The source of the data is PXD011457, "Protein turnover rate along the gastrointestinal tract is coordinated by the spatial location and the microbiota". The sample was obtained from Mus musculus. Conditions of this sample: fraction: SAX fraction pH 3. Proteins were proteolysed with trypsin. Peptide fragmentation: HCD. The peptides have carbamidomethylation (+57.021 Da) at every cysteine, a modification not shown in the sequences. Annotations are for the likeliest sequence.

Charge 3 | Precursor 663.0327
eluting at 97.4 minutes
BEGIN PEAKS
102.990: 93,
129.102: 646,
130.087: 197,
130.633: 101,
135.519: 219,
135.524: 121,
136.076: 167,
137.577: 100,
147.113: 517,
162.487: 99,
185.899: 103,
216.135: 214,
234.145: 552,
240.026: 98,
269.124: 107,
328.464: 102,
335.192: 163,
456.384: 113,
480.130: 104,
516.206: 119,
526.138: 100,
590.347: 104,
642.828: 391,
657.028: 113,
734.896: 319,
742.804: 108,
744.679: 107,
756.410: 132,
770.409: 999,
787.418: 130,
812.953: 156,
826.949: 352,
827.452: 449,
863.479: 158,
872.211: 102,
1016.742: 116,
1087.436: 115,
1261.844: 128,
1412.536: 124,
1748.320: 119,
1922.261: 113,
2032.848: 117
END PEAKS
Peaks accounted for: 129.102 = y(1)-H2O, 130.087 = y(1)-NH3, 147.113 = y(1), 216.135 = y(2)-H2O, 234.145 = y(2), 269.124 = b(2)-NH3, 335.192 = y(3), 516.206 = b(4), 590.347 = y(6), 642.828 = b(11)++, 657.028 = precursor-H2O+++, 734.896 = b(13)++, 770.409 = b(14)++, 826.949 = b(15)++, 827.452 = b(15)++ 13C
Putative IDs:
#1 ERDDILRSLGEIAALTSK, probability 0.90
Molecular formula: C84H147N25O30
Calculated monoisotopic mass: 1986.0746 Da
Mass error: +0.9 ppm
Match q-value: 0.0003
From protein: Vinculin (Vcl, Q64727)
Residues: 427-444
Order not shown by the fragments: E1-D4, I5-E11